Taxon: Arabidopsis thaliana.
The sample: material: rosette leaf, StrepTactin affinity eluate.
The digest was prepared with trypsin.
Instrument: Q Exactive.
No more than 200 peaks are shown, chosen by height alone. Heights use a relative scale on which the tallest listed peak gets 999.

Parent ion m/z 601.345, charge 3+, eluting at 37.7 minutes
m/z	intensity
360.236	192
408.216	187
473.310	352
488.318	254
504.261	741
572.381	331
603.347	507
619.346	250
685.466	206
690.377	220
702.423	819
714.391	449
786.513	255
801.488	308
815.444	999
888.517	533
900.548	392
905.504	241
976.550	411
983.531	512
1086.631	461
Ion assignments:
488.32 → y4
603.35 → y5
702.42 → y6
714.39 → b13²⁺
801.49 → y7
815.44 → b7
888.52 → y8
983.53 → b9-H2O
Interpretation: FRVPTVDVSVVDLTVR
Probability: 0.90
Other candidates: -
Chemical formula: C81H136N22O24; Monoisotopic mass: 1801.0098 Da; Cleavages seen: 7 of 15; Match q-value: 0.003; Precursor neutral mass: 1801.013 Da